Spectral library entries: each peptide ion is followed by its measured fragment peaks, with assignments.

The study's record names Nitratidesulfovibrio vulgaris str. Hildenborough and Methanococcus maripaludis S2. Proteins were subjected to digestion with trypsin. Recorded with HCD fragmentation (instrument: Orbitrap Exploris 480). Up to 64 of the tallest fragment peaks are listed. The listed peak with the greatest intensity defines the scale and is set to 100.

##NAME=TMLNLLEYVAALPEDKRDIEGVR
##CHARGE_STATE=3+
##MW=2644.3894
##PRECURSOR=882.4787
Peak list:
1272.69 / 5 y22 2+
1271.67 / 5
1213.63 / 5
1207.17 / 30 y21 2+
1198.64 / 7 y10-H2O
1156.61 / 5
1150.63 / 32 y20 2+
1142.11 / 6 y20-NH3 2+
1093.61 / 26 y19 2+
1084.56 / 6
1082.53 / 5
1081.55 / 8
1042.55 / 5
1038.52 / 8
1037.06 / 95 y18 2+
1028.55 / 7 y18-NH3 2+
1019.53 / 6
980.52 / 100 y17 2+
972.55 / 17 y8
972.01 / 12 y17-NH3 2+
971.51 / 8 y17-H2O 2+
916.00 / 60 y16 2+
864.46 / 7
834.46 / 35 y15 2+
798.41 / 6 b7-NH3
784.93 / 45 y14 2+
749.41 / 21 y13 2+
729.40 / 9
728.91 / 8
713.89 / 10 y12 2+
669.36 / 5 b6-NH3
668.38 / 5 b6-H2O
657.35 / 21 y11 2+
573.32 / 20 b5
556.28 / 10 b5-NH3
555.29 / 7 b5-H2O
545.31 / 6 a5
528.29 / 6
486.79 / 13 y8 2+
460.22 / 17 b4
443.20 / 5 b4-NH3
442.21 / 5 b4-H2O
428.22 / 5
359.18 / 5 internal MLN
346.18 / 8 b3
341.22 / 9 internal LNL
331.21 / 8 y3
315.13 / 5
244.17 / 9
244.09 / 8
233.10 / 37 b2
228.13 / 14 internal LN
205.10 / 33 a2
201.12 / 5
200.14 / 5 internal LN-CO
185.13 / 8 internal AL
175.12 / 11 y1
157.13 / 6 internal AL-CO
157.10 / 16 internal GV
136.08 / 7 Imm-Y
129.10 / 17 internal GV-CO
120.08 / 13
110.07 / 6
104.05 / 5 Imm-M
Estimated probability: 0.99

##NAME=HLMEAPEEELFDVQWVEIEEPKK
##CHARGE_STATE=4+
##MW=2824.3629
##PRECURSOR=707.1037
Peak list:
1285.68 / 17 y10
1226.57 / 15
1225.55 / 25
1157.63 / 48 y9
1156.69 / 15
1155.69 / 11
1094.53 / 18
1078.59 / 25
1066.45 / 30 b9
1025.48 / 14
988.54 / 13
971.54 / 37 y8
965.49 / 28
938.44 / 13
937.41 / 22 b8
912.39 / 40
894.45 / 40
885.47 / 12
880.47 / 13 y14 2+
872.47 / 45 y7
841.35 / 14
830.44 / 16
823.93 / 30 y13 2+
808.37 / 35 b7
773.42 / 12
750.39 / 15 y12 2+
743.44 / 14 y6
726.43 / 16
723.88 / 12
719.39 / 30
698.36 / 14
639.38 / 13
637.33 / 36
630.35 / 17 y5
582.27 / 100 b5
554.28 / 11
538.26 / 18
532.28 / 14
511.23 / 19 b4
429.25 / 12
372.26 / 25 y3
356.15 / 15 internal PEE
342.21 / 12 internal VEI
260.20 / 18
259.09 / 12 internal EE
251.15 / 19 b2
243.13 / 12 internal EL
229.12 / 31 internal VE
227.10 / 18 internal PE
213.16 / 12
201.12 / 43 internal VE-CO
187.11 / 12
185.17 / 17
171.11 / 16
159.09 / 48 Imm-W
147.11 / 18 y1
143.12 / 31
136.08 / 21
130.07 / 11
129.10 / 56 y1-H2O
120.08 / 33 Imm-F
110.07 / 20 Imm-H
102.06 / 44 Imm-E
101.07 / 12 Imm-Q
Estimated probability: 0.99

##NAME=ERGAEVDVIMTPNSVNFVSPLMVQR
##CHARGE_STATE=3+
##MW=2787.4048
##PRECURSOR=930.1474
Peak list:
1587.83 / 19 y14
1426.66 / 7
1311.64 / 18
1310.63 / 12
1289.70 / 10 y11
1280.57 / 29
1223.55 / 28
1201.59 / 68 b11
1190.64 / 61 y10
1183.58 / 18 b11-H2O
1173.60 / 14 y10-NH3
1157.57 / 12
1150.01 / 76
1121.99 / 13
1121.50 / 27
1100.54 / 38 b10
1078.47 / 13
1077.99 / 24
1076.60 / 27 y9
1072.54 / 9 a10
1042.47 / 32
985.46 / 10
976.95 / 29
969.50 / 51 b9
941.51 / 7 a9
921.44 / 10 b17-H2O 2+
903.41 / 15
856.42 / 50 b8
845.90 / 19
830.46 / 100 y7
796.36 / 10
794.42 / 17 y14 2+
785.91 / 9 y14-NH3 2+
757.35 / 30 b7
743.43 / 52 y6
741.35 / 11
659.31 / 12 internal PNSVNF
656.32 / 11
655.82 / 7
642.31 / 7
601.30 / 9 b11 2+
533.29 / 8 y4
512.25 / 14 internal PNSVN
485.26 / 12 b9 2+
428.71 / 12 b8 2+
402.25 / 9 y3
380.19 / 9
345.16 / 20
303.18 / 8 y2
299.14 / 12 internal PNS
281.13 / 17 internal PNS-H2O
271.14 / 10
262.12 / 10 internal NF
234.12 / 14 internal NF-CO
231.12 / 10 internal MV
229.12 / 7 internal EV
214.12 / 9 internal VN
212.10 / 11 internal PN
203.12 / 23 internal MV-CO
175.12 / 10 y1
136.08 / 8
129.10 / 12
120.08 / 10 Imm-F
104.05 / 17 Imm-M
Estimated probability: 0.99